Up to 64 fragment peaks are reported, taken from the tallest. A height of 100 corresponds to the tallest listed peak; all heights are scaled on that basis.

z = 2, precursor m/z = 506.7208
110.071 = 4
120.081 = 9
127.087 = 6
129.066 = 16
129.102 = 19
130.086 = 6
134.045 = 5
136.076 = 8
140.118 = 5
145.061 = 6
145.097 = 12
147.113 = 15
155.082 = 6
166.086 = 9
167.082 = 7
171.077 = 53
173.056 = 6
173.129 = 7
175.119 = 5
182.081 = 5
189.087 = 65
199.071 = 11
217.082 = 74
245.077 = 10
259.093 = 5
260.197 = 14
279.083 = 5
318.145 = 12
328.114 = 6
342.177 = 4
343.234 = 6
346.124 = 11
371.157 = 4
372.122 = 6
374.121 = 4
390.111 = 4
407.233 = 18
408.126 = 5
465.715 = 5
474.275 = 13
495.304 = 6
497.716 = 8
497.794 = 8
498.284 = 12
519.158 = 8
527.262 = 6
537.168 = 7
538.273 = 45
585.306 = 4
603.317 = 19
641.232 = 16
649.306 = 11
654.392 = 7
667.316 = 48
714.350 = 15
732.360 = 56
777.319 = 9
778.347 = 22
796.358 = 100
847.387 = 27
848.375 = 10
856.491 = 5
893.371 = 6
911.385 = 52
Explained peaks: [(147.113, "y(1) +K"), (260.197, "y(2) +I"), (407.233, "y(3) +M[Oxidation]"), (538.273, "y(4) +M"), (667.316, "y(5) +E"), (796.358, "y(6) +E"), (911.385, "y(7) +D"), (217.082, "b(2) +TD"), (346.124, "b(3) +E"), (129.102, "y(1)-H2O"), (130.086, "y(1)-NH3"), (343.234, "y(3)-CH4SO"), (474.275, "y(4)-CH4SO"), (603.317, "y(5)-CH4SO"), (649.306, "y(5)-H2O"), (732.360, "y(6)-CH4SO"), (778.347, "y(6)-H2O"), (847.387, "y(7)-CH4SO"), (893.371, "y(7)-H2O"), (199.071, "b(2)-H2O"), (328.114, "b(3)-H2O"), (189.087, "a(2)"), (497.716, "precursor-H2O^2"), (245.077, "internal DE"), (259.093, "internal EE"), (279.083, "internal MM[Oxidation]"), (374.121, "internal DEE"), (408.126, "internal EMM[Oxidation]"), (537.168, "internal EEMM[Oxidation]")]
Assignment: TDEEMM[Oxidation]IK - 0.98
PTMs: oxidation on M6
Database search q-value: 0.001
Protein match: Short/branched chain specific acyl-CoA dehydrogenase, mitochondrial (ACADSB, P45954)

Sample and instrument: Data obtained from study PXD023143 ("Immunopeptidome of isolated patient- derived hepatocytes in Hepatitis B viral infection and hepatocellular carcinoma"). The specimen is from Homo sapiens. Recorded for this sample: extract: HLA-I bound peptides (immunoprecipitation). Peptides analyzed as is, no protease digest. The mass spectrometer used was Orbitrap Fusion Lumos, with HCD as the fragmentation method.